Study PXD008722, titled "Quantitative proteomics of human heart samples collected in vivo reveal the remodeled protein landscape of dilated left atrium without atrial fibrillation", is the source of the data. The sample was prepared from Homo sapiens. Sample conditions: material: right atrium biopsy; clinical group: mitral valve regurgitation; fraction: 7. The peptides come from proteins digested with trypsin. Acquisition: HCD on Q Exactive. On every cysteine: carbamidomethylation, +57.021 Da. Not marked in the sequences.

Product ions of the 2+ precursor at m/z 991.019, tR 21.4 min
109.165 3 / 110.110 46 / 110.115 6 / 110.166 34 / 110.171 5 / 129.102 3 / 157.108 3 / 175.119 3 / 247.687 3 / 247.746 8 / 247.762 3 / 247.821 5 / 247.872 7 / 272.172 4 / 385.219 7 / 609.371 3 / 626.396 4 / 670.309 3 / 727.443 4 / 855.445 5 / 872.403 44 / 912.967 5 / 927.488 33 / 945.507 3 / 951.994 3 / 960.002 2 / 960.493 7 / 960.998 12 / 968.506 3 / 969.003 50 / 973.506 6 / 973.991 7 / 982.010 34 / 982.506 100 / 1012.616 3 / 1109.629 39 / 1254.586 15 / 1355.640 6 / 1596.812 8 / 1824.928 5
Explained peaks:
175.119 → y1 +R
272.172 → y2 +P
670.309 → y5 +HTC
872.403 → y7 +TT
1254.586 → y11
1355.640 → y12 +T
1596.812 → y14 +LK
1824.928 → y16 +VE
912.967 → y16(2+)
385.219 → b3 +RVE
626.396 → b5 +LK
727.443 → b6 +T
1109.629 → b10
157.108 → y1-H2O
609.371 → b5-NH3
982.010 → parent-H2O(2+)
982.506 → parent-NH3(2+)
Top hit: RVELKTPLGDTTHTCPR
P(correct): 99%
Competing matches: none
Explained intensity: 53%
Backbone bonds with an ion: 8 of 16
Source protein: Immunoglobulin heavy constant gamma 3 (IGHG3, P01860)
Observed mass: 1980.023 Da
Order not shown by the fragments: V2-E3, L4-K5, P7-D10, H13-C15